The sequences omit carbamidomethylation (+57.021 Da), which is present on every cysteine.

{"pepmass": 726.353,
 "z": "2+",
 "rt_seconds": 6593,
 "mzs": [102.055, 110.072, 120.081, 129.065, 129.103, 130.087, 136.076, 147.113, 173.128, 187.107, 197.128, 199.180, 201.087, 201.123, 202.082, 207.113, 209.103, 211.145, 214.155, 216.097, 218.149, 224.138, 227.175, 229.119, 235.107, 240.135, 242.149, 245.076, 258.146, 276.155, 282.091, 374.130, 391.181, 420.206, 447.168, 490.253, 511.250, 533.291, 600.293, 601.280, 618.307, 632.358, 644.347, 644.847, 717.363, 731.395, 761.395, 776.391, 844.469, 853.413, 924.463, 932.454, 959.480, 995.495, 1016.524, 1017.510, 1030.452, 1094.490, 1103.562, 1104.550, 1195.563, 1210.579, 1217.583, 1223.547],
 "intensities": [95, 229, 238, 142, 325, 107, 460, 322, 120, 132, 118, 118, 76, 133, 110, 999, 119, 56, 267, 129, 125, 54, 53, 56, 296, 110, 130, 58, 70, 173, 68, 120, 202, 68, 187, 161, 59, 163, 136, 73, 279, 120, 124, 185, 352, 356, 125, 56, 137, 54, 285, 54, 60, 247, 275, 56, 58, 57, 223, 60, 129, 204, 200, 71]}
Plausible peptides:
1. SFNSGDIIQVDEK (confidence 0.99)
Modifications: none | Elemental formula: C62H98N16O24 | Share of listed intensity explained: 55% | Backbone bonds with an ion: 10 of 12 | From protein: Intersectin-2 (ITSN2, Q9NZM3) | Location: 777-789 | Protein's organism: Homo sapiens | Stretches of unproven order: S1-F2, G5-D6
Marked peaks: [(147.113, "y1"), (276.155, "y2"), (391.181, "y3"), (490.253, "y4"), (618.307, "y5"), (731.395, "y6"), (844.469, "y7"), (1016.524, "y9"), (1103.562, "y10"), (1217.583, "y11"), (235.107, "b2"), (129.103, "y1-H2O"), (130.087, "y1-NH3"), (258.146, "y2-H2O"), (600.293, "y5-H2O"), (601.280, "y5-NH3"), (207.113, "a2"), (199.180, "II-CO internal"), (201.123, "DI-CO internal"), (202.082, "NS internal"), (214.155, "IQ-CO internal"), (227.175, "II internal"), (229.119, "DI internal"), (242.149, "IQ internal"), (245.076, "DE internal"), (374.130, "NSGD internal"), (102.055, "imm(E)"), (120.081, "imm(F)")]

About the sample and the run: Origin (species): Homo sapiens. Sample conditions: material: colorectal tissue, microdissected cells (FFPE); clinical group: adenoma. Fragmented using HCD.